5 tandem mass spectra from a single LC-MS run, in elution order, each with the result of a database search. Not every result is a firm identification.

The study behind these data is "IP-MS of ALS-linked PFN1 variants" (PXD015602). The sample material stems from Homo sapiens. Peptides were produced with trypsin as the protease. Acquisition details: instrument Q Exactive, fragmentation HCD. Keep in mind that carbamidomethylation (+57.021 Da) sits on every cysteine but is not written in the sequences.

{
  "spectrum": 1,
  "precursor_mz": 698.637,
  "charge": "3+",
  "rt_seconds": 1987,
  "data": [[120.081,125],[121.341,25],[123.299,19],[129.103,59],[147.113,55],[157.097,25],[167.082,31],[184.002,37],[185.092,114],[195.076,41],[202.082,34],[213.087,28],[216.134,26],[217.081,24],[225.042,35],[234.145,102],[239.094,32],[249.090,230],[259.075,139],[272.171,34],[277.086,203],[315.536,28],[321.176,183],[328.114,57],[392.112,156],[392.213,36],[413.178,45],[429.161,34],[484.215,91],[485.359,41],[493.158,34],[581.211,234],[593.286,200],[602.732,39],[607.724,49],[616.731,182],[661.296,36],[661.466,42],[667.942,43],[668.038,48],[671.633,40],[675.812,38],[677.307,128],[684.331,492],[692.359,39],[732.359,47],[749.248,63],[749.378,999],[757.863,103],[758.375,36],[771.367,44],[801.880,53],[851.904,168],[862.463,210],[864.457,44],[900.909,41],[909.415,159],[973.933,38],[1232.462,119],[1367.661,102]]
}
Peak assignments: none
Peptide call: no confident match

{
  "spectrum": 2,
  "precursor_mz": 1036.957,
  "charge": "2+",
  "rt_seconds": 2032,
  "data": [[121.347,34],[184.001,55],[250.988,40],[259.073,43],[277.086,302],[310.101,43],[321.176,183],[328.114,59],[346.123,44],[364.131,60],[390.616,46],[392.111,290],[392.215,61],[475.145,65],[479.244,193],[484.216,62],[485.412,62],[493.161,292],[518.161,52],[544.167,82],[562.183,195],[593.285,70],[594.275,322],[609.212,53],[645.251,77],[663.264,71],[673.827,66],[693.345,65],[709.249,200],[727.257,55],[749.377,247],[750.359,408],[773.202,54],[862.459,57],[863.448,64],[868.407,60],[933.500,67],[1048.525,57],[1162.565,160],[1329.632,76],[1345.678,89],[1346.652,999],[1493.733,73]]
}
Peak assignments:
m/z 321.18: y3 +SSK
m/z 392.22: y4 +A
m/z 479.24: y5 +S
m/z 593.29: y6 +N
m/z 749.38: y8 +GV
m/z 862.46: y9 +I
m/z 933.50: y10 +A
m/z 1048.53: y11 +N[+0.9840]
m/z 1162.57: y13 +GG
m/z 1346.65: y15 +PS
m/z 673.83: y15++
m/z 277.09: b2 +M[+15.9949]E
m/z 392.11: b3 +D
m/z 493.16: b4 +T
m/z 727.26: b6 +SF
m/z 1329.63: y15-NH3
m/z 259.07: b2-H2O
m/z 328.11: b3-CH4SO
m/z 475.15: b4-H2O
m/z 562.18: b5-H2O
m/z 663.26: b6-CH4SO
m/z 709.25: b6-H2O
m/z 346.12: int. EDT
Peptide call: M[+15.9949]EDTSFPSGGN[+0.9840]AIGVNSASSK
Confidence: tentative
Competing matches: M[+15.9949]EDTSFPSGGNAIGVN[+0.9840]SASSK (tentative)
These differ only in where the modification sits.
Protein: Protein enabled homolog (ENAH, Q8N8S7)

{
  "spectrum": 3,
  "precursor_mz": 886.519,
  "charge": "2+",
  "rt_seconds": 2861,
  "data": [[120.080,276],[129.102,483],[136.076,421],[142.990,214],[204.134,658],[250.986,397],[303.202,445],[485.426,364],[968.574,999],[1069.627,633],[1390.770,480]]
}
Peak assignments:
m/z 204.13: y2 +GK
m/z 303.20: y3 +V
m/z 968.57: y10
m/z 1069.63: y11 +T
m/z 129.10: y1-H2O
m/z 120.08: imm. F
Peptide call: KTFVNITPAEVGVLVGK
Confidence: good
Protein: Profilin-1 (PFN1, P07737) | Peptide ends: one end was not made by the enzyme

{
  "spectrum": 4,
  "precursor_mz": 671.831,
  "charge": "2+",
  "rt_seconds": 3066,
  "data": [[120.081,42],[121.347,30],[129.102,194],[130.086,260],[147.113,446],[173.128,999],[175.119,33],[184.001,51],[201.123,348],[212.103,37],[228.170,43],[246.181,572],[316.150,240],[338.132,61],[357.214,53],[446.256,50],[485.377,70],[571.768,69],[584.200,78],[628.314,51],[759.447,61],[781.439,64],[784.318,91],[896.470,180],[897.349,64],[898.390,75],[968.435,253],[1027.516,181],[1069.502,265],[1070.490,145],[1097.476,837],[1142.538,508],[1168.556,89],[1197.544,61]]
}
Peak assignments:
m/z 147.11: y1 +K
m/z 246.18: y2 +V
m/z 446.26: y4 +AE
m/z 896.47: y8
m/z 1027.52: y9 +M
m/z 1142.54: y10 +D
m/z 571.77: y10++
m/z 628.31: y11++ +L
m/z 201.12: b2 +SL
m/z 316.15: b3 +D
m/z 584.20: b5 +MD[+21.9819]
m/z 784.32: b7 +SI
m/z 968.44: b9 +IA
m/z 1097.48: b10 +E
m/z 129.10: y1-H2O
m/z 130.09: y1-NH3
m/z 228.17: y2-H2O
m/z 357.21: y3-H2O
m/z 173.13: a2
m/z 338.13: int. D[+21.9819]SI
Peptide call: SLDMDSIIAEVK + a sodium ion in place of a proton (+21.982 Da) (site open)
Confidence: good
Protein: Keratin, type II cytoskeletal 8 (KRT8, P05787)

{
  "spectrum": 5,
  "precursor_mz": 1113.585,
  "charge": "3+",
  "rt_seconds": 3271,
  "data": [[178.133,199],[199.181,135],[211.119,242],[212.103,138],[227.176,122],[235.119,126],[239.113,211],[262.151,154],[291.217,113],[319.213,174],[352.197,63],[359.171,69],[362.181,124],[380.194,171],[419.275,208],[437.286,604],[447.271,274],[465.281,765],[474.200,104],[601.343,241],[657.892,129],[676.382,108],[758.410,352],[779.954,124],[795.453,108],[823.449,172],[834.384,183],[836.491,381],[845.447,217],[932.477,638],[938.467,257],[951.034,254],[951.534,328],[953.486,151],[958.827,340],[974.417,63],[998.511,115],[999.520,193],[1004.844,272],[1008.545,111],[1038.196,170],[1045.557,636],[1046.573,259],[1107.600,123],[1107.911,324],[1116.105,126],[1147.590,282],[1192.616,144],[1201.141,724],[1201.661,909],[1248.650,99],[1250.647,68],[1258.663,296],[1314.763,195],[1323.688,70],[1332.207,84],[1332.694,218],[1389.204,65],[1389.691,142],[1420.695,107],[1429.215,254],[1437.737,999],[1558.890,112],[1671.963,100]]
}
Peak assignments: none
Peptide call: not identified